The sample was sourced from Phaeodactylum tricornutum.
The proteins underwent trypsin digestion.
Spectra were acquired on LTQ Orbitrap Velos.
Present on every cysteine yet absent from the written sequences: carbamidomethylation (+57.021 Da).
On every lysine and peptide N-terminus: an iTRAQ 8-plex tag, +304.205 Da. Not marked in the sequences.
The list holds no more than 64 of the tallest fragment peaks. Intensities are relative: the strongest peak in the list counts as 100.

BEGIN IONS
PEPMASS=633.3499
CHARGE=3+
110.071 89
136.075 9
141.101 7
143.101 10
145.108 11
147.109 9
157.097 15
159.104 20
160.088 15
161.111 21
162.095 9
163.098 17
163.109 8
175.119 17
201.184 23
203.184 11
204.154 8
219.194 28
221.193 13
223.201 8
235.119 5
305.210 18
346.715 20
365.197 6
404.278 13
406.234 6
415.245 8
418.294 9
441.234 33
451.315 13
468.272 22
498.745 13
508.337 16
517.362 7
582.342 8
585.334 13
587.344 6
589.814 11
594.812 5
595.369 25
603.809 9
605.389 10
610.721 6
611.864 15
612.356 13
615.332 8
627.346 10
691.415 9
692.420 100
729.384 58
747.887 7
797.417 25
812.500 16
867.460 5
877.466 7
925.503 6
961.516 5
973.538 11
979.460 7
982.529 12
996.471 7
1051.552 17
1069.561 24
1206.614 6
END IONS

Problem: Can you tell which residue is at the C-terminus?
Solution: Lysine (K).

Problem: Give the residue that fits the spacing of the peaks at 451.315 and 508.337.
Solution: Peak-to-peak difference 57.022; matches glycine (G), residue mass 57.021.

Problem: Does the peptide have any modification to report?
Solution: No, there is none to report.

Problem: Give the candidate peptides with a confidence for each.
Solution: YFNPVGSHPSGK
Confidence: high
Next best: none in contention

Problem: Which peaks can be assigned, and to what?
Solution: immonium H = 110.071, immonium Y = 136.075, internal VG = 157.097, internal HP = 235.119, cleaved tag = 305.210, y4^2 = 346.715, y5-H2O^2 = 406.234, y5^2 = 415.245, y1 = 451.315, b1 = 468.272, y2 = 508.337, y9^2 = 585.334, a2 = 587.344, b8-H2O^2 = 594.812, y3 = 595.369, b8^2 = 603.809, p-H2O^3 = 627.346, y4 = 692.420, b3 = 729.384, b5 = 925.503, y7 = 973.538, b6 = 982.529, b7-H2O = 1051.552, b7 = 1069.561, b8 = 1206.614

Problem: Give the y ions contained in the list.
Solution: y1, y2, y3, y4, y5, y7 and y9.

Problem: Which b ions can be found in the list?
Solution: b1, b3, b5, b6, b7 and b8.